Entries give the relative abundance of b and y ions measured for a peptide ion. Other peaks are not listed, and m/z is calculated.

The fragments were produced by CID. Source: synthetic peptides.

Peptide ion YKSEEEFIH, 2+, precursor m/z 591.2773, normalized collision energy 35
890.389 100% y7
292.166 28% b2
1026.478 26% b8
509.746 19% y8^2
803.357 10% y6
545.272 9% y4
674.314 8% y5
416.229 7% y3
637.283 5% b5
269.161 4% y2
766.325 4% b6
379.198 3% b3
508.240 3% b4
913.394 3% b7
457.201 1% b7^2

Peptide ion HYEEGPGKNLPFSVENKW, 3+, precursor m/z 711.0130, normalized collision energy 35
1006.499 100% y8
963.971 94% b17^2
617.317 72% y10^2
563.270 66% b10^2
997.486 60% y17^2
915.955 39% y16^2
842.902 34% b15^2
898.405 34% b8
770.310 30% b7
899.923 30% b16^2
559.215 28% b4
675.346 27% y5
681.364 27% y11^2
778.381 27% b14^2
616.236 25% b5
560.295 24% y9^2
762.378 24% y6
851.433 24% y15^2
301.130 22% b2
503.753 22% y8^2
685.330 21% b12^2
786.912 21% y14^2
1125.532 19% b10
506.728 16% b9^2
576.278 13% y4
611.796 13% b11^2
430.172 12% b3
758.401 12% y13^2
909.446 12% y7
1119.583 12% y9
447.235 10% y3
728.846 7% b13^2
1233.626 7% y10
338.177 6% y5^2
449.706 6% b8^2
333.192 4% y2
205.097 3% y1
357.148 3% b6^2
385.659 3% b7^2
455.227 3% y7^2
1012.448 3% b9
381.693 1% y6^2

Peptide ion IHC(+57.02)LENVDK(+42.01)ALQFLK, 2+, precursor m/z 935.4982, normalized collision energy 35
1619.846 100% y13
1004.578 88% y8
1217.689 71% y10
889.551 63% y7
866.419 56% b7
1346.731 54% y11
878.956 49% y14^2
1459.816 49% y12
981.446 40% b8
719.445 36% y6
1335.673 36% b11
411.181 35% b3
653.308 33% b5
1222.589 32% b10
1103.646 29% y9
1151.551 28% b9
535.324 27% y4
1463.731 27% b12
648.408 26% y5
407.265 23% y3
862.445 20% b14^2
767.350 19% b6
805.903 16% b13^2
524.265 12% b4
732.369 12% b12^2
1610.800 11% b13
611.798 7% b10^2
433.713 6% b7^2
810.427 6% y13^2
1723.884 6% b14
668.340 3% b11^2
502.792 1% y8^2
576.279 1% b9^2
730.411 1% y12^2

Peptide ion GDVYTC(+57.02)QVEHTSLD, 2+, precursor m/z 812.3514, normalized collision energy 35
745.833 100% b13^2
1377.574 40% b12
689.291 31% b12^2
783.841 26% y13^2
1189.515 26% y10
676.793 24% y11^2
696.266 24% b6
701.310 19% y6
572.267 16% y5
800.378 14% y7
1088.468 14% y9
645.775 12% b11^2
923.393 12% b8
1052.435 12% b9
1290.542 10% b11
595.261 9% y10^2
435.209 7% y4
536.235 7% b5
726.327 7% y12^2
247.129 5% y2
824.324 5% b7
928.437 5% y8
1352.579 3% y11